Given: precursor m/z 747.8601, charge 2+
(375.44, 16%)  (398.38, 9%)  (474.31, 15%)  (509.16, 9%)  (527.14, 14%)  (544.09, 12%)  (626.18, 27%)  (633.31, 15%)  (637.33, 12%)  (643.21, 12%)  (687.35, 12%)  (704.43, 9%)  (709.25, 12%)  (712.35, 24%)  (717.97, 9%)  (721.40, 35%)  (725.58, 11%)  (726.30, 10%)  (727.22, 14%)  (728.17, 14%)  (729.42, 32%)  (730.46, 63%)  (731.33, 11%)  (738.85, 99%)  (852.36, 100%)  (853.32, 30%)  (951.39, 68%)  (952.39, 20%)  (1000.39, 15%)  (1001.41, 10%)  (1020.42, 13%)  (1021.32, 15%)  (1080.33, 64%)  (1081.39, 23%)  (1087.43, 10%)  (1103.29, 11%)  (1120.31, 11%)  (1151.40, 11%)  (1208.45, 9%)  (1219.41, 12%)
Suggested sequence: DNGGAEVTNYVVEK, very strong
Theoretical neutral mass: 1493.6998 Da
Share of listed intensity explained: 66%
Bonds covered: 10 of 13
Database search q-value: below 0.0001
From protein: non-specific serine/threonine protein kinase (BEMITA_LOCUS13833, A0A9P0AP93)
Residues: 6383-6396
Protein's organism: Bemisia tabaci
Assigned peaks: 474.31 [y4], 637.33 [y5], 852.36 [y7], 951.39 [y8], 1080.33 [y9], 1151.40 [y10], 1208.45 [y11], 633.31 [y12^2], 544.09 [b6], 643.21 [b7], 1021.32 [b10], 1120.31 [b11], 1219.41 [b12], 527.14 [b6-NH3], 626.18 [b7-NH3], 726.30 [b8-H2O], 727.22 [b8-NH3], 1103.29 [b11-NH3], 738.85 [parent-H2O^2], 853.32 [y7 iso1], 952.39 [y8 iso1], 1081.39 [y9 iso1]

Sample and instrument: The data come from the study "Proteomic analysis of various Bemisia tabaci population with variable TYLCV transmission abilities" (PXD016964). Sample source (organism): Bemisia tabaci. Experimental condition: material: whole adult insects; medium: cotton seedlings. Digest: trypsin. Measurements were performed with LTQ Orbitrap Velos as the instrument. Expect fragment mass errors of up to 0.5 m/z.